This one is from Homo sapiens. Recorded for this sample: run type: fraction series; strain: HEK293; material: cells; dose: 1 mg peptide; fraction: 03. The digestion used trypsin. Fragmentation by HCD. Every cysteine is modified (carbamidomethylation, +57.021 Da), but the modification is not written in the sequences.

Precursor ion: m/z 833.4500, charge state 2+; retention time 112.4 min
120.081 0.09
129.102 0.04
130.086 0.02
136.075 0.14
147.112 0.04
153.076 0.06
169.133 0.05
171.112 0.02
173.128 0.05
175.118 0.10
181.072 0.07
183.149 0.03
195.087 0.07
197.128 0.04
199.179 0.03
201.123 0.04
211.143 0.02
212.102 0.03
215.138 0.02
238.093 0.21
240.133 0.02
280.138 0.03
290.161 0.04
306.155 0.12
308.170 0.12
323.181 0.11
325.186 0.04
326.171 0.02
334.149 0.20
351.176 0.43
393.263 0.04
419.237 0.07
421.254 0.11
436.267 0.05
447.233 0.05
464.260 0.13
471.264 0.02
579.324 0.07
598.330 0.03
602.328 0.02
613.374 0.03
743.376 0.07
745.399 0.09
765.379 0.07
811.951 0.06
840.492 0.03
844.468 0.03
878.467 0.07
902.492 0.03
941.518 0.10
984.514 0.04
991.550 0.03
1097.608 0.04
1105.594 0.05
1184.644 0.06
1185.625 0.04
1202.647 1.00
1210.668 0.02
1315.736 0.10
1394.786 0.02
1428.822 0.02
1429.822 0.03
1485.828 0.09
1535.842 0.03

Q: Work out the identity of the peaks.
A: {"y1+": 175.118, "y5+": 579.324, "y7+": 765.379, "y8+": 878.467, "y9+": 991.550, "y10+": 1105.594, "y11+": 1202.647, "y12+": 1315.736, "y13+": 1428.822, "y14+": 1485.828, "b1+": 181.072, "b2+": 238.093, "b3+": 351.176, "b4+": 464.260, "y11-H2O+": 1184.644, "y11-NH3+": 1185.625, "b9-NH3+": 941.518, "b9-NH3++": 471.264, "a1+": 153.076, "a3+": 323.181, "a4+": 436.267, "internal-GL": 171.112, "internal-IP-CO": 183.149, "internal-IP": 211.143, "internal-PN": 212.102, "internal-IPN": 325.186, "imm Y": 136.075, "y13+ isotope": 1429.822}

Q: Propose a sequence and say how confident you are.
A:
- [Carbamyl]-HGLIPNLLGEGIYAR: near certain

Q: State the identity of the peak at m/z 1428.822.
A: That peak, m/z 1428.822, is y13+: the last 13 residues (LIPNLLGEGIYAR), charge 1+.